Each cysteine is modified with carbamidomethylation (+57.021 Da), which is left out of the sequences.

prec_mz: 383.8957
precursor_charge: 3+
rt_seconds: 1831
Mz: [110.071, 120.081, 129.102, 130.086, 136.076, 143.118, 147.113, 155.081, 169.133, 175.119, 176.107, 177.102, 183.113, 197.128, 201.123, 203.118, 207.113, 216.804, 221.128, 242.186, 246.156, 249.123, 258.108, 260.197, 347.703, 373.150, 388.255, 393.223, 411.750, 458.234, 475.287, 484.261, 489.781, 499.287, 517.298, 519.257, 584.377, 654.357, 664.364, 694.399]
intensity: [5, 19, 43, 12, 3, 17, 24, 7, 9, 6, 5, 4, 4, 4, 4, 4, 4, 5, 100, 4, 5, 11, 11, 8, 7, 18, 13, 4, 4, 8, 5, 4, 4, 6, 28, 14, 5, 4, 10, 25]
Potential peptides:
* VDLKPLATHR | 0.99
Mods: none; Theoretical neutral mass: 1148.6666 Da; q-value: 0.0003; Species: Phaffia rhodozyma; Residues the ladder does not order: V1-L3, P5-L6, T8-H9
Peaks accounted for: 175.119: y1+ | 207.113: y3++ | 484.261: y4+ | 694.399: y6+ | 347.703: y6++ | 411.750: y7++ | 110.071: Imm-H

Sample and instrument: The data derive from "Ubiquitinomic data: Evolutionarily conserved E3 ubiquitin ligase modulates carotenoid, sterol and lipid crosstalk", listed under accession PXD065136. In terms of species, the sample is from Phaffia rhodozyma. The sample: strain: CBS 6938; material: cells; time: 12 h culture; extract: K-ε-GG ubiquitin remnant peptide enrichment. Proteolytic enzyme: trypsin. The peptide ions were fragmented by HCD; the mass spectrometer was Q Exactive HF-X.